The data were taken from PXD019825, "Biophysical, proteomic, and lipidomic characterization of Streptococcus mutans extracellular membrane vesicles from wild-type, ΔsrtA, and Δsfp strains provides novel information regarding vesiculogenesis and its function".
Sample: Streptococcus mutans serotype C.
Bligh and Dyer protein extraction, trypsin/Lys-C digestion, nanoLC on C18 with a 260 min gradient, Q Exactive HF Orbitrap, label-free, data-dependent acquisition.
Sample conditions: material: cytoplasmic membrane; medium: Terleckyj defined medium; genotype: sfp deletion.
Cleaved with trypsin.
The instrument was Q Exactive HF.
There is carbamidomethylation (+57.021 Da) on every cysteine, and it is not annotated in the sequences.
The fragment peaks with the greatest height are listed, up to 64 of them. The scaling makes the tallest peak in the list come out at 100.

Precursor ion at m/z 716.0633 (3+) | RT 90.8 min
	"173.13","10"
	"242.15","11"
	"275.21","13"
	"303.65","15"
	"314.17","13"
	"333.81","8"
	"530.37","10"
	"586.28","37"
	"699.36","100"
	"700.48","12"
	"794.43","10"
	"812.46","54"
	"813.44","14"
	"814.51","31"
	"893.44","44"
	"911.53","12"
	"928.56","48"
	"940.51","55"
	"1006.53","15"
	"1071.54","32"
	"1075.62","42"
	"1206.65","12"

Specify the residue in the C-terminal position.
Lysine, symbol K.

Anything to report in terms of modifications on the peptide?
Negative.

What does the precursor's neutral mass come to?
2145.168 Da, i.e. (m/z − 1.00728) × 3.

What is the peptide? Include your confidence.
KGSSPELIQMFNNGLAALKK
Match probability: 0.99
Close rivals: none found

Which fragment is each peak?
242.15 = int(IQ); 275.21 = y_2; 530.37 = y_5; 586.28 = b_6; 699.36 = b_7; 700.48 = y_7; 794.43 = b_8-H2O; 812.46 = b_8; 814.51 = y_8; 911.53 = y_9-NH3; 928.56 = y_9; 940.51 = b_9; 1071.54 = b_10; 1075.62 = y_10; 1206.65 = y_11

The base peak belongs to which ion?
Assignment for m/z 699.36: b_7, i.e. the first 7 residues (KGSSPEL), charge 1+.

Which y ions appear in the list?
y2, y5, y7, y8, y9, y10 and y11.